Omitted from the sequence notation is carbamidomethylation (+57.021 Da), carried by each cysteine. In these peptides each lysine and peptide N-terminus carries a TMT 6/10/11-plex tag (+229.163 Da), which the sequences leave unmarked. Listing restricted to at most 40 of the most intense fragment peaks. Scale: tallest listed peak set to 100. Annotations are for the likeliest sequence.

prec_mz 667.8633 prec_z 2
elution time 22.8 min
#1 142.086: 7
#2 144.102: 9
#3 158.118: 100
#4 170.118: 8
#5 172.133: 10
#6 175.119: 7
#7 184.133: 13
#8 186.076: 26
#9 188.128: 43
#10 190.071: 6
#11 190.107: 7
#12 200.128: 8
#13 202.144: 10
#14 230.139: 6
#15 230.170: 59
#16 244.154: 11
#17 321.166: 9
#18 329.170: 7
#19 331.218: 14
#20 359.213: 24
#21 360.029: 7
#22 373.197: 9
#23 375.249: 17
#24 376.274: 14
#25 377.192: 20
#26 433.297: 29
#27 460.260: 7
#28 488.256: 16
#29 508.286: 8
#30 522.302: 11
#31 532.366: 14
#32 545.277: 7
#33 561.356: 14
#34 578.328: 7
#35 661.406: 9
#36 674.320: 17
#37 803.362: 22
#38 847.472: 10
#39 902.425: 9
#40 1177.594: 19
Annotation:
m/z 376.274: y1
m/z 433.297: y2
m/z 532.366: y3
m/z 661.406: y4
m/z 847.472: y6
m/z 359.213: b1
m/z 488.256: b2
m/z 545.277: b3
m/z 674.320: b4
m/z 803.362: b5
m/z 902.425: b6
m/z 331.218: a1
m/z 460.260: a2
m/z 230.170: cleaved tag
Plausible peptides:
1. EEGEEVGK (very high, 99%)
Chemical formula: C51[13C]8H97N11[15N]2O21
Calculated monoisotopic mass: 1333.7131 Da
Precursor mass error: -0.8 ppm
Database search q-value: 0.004

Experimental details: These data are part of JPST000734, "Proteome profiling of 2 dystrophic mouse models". The specimen is from Mus musculus. Recorded for this sample: strain: C57BL/6 background; material: tibialis anterior muscle; health: mixed: healthy and Duchenne muscular dystrophy models; multiplexed genotypes: wild type, mdx, mdx52 (3 mice each); fraction: IEF fraction 22. Digestion protease: trypsin. Instrument: Q Exactive, HCD.